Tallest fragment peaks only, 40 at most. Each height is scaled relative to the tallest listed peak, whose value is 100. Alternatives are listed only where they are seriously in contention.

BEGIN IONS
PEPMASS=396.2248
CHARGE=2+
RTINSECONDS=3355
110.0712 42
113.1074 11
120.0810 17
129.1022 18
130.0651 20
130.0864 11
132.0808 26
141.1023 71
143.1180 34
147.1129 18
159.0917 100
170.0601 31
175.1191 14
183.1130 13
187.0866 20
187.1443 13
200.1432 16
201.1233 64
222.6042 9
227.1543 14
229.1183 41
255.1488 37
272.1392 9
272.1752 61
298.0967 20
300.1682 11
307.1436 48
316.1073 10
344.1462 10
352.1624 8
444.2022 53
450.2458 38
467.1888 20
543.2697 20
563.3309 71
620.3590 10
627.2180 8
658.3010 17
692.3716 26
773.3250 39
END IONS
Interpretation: EVIGAFR, probability 0.80; another sequence or form, probability 0.20
Fragment annotation: 175.1191: y1 | 450.2458: y4 | 563.3309: y5 | 229.1183: b2 | 201.1233: a2 | 120.0810: F immonium

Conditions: Organisms in this study: Homo sapiens and Mus musculus. Sample conditions: material: pancreatic islets. Digested with trypsin. Mass spectrometer: Q Exactive. Fragmentation method: HCD.